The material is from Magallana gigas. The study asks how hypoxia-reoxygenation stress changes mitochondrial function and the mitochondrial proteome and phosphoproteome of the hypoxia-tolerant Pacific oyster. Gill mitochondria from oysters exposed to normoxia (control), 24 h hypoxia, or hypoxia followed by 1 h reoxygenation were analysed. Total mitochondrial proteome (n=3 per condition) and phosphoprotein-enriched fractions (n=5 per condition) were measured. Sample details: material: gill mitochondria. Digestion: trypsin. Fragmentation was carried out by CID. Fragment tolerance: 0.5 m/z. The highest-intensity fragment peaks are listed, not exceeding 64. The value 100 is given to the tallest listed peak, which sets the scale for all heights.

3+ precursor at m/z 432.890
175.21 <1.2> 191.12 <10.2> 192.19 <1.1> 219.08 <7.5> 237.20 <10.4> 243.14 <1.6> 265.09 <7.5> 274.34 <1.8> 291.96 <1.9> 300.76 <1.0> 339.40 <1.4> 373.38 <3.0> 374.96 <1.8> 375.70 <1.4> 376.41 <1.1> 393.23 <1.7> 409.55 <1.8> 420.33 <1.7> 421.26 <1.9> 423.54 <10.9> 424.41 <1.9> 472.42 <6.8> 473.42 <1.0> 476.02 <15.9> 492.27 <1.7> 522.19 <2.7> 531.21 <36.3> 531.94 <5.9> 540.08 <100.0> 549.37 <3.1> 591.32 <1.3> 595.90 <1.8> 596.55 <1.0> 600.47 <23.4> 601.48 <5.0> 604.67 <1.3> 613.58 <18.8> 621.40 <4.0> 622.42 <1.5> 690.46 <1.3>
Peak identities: 540.08 -> y9++ or b9++, 613.58 -> y10++, 476.02 -> y8++, 423.54 -> y7-H2O++ or y7-NH3++, 191.12 -> a2, 219.08 -> b2, 549.37 -> y5
Best hit: AFQSWKETTAK 0.99
Modified residues: none | Formula: C59H89N15O18 | Monoisotopic mass: 1295.6510 Da | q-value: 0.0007 | Precursor neutral mass: 1295.648 Da | Stretches of unproven order: S4-K6, E7-K11